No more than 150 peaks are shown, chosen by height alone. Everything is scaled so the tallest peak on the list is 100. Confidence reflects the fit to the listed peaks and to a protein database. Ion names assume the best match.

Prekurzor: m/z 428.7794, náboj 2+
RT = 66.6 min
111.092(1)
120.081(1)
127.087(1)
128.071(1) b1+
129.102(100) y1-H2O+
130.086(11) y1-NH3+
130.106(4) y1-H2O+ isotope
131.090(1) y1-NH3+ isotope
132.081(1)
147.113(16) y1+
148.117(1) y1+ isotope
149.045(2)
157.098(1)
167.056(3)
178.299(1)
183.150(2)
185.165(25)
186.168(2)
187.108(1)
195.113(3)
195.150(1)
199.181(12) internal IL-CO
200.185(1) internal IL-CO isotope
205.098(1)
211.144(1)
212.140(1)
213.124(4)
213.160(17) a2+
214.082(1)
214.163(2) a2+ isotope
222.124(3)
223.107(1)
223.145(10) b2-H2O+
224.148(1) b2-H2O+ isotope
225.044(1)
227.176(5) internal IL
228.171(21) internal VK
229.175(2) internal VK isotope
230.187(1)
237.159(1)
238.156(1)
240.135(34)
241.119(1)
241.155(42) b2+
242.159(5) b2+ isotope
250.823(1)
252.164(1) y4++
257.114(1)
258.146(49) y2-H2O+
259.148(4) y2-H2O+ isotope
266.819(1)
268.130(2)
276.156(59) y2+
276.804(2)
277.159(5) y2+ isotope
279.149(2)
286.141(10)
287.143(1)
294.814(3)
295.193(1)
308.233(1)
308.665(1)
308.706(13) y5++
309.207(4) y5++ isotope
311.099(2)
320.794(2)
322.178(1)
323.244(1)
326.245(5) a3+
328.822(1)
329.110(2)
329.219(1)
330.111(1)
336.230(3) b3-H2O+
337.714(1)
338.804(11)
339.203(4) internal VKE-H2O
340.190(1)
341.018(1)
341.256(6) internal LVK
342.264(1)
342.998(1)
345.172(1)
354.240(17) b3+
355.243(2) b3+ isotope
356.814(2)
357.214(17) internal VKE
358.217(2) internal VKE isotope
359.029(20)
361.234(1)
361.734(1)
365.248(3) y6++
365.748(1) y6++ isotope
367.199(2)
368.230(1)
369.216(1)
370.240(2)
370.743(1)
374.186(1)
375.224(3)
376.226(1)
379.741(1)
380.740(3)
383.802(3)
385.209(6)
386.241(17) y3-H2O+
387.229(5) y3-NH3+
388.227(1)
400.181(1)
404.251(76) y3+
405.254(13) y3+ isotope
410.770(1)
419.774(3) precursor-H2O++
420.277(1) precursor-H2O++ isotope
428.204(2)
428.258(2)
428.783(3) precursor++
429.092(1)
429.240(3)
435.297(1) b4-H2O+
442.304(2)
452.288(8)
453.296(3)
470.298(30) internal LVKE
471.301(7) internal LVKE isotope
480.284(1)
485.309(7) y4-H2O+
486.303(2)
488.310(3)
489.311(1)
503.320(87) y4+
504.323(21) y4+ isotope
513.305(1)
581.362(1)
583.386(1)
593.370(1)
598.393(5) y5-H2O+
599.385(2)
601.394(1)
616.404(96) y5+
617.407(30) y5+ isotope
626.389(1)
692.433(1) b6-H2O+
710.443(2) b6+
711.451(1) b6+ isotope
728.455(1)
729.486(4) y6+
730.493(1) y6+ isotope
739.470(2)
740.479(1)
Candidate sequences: {"(fo)-VILVKEK": "very likely"}
Calculated mass: 855.5430 Da
Share of listed intensity explained: 79%
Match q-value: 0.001
Protein's organism: Homo sapiens
Residues whose order the peaks leave open: none

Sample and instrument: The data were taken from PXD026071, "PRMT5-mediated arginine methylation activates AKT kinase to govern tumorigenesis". Origin (species): Homo sapiens. Proteolysis was carried out with trypsin. For these measurements the instrument was Orbitrap Fusion Lumos and fragmentation was done by HCD.